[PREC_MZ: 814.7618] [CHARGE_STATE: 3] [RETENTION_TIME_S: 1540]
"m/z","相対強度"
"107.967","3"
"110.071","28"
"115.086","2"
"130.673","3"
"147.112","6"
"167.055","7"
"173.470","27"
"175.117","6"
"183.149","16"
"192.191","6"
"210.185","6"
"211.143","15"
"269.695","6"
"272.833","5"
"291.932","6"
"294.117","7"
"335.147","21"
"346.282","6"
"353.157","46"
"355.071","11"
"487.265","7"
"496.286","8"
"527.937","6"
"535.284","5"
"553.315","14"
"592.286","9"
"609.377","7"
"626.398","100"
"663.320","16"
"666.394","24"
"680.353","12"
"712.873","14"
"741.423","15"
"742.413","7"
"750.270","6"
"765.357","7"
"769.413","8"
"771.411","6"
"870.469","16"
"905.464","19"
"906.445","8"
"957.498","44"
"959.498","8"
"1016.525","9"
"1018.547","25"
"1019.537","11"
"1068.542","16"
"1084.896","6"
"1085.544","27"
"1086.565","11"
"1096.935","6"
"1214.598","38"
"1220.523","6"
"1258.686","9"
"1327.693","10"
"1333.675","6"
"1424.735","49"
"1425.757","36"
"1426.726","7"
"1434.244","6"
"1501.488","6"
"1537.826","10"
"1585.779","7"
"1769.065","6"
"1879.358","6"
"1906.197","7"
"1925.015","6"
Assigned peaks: 175.12 y(1) +R; 626.40 y(6); 741.42 y(7) +D; 870.47 y(8) +E; 957.50 y(9) +S; 1085.54 y(10) +Q; 1214.60 y(11) +E; 1327.69 y(12) +L; 1424.74 y(13) +P; 712.87 y(13)^2; 1537.83 y(14) +L; 769.41 y(14)^2; 353.16 b(3) +SQH; 592.29 b(6) +PAA; 663.32 b(7) +A; 905.46 b(8) +K(gg); 1018.55 b(9) +L; 609.38 y(6)-NH3; 1068.54 y(10)-NH3; 335.15 b(3)-H2O; 183.15 int(LP-CO); 211.14 int(LP); 666.39 int(PAAAK(gg)L); 110.07 Imm-H
Candidate peptides:
1. SQHPAAAK(gg)LPLEQSEDPAGLIR [confident]
Calculated mass: 2441.2663 Da
Precursor error: -1.1 ppm
Matched intensity: 63%
Bonds covered: 13 of 21
Protein match: Peptide-N(4)-(N-acetyl-beta-glucosaminyl)asparagine amidase (Ngly1, Q9JI78)
Location: 123-144
Protein's organism: Mus musculus
Observed mass: 2441.264 Da
Order taken from the database: S1-H3, P4-A6, P17-I21

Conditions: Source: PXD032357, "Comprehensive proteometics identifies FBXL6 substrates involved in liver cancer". Organism of origin: Mus musculus. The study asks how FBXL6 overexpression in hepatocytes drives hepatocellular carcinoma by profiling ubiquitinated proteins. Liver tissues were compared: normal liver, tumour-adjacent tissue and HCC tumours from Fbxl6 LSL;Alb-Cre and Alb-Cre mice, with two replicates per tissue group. The sample: material: liver tissue; health: hepatocellular carcinoma. Digestion was done with trypsin. Data were collected with HCD fragmentation on Orbitrap Fusion.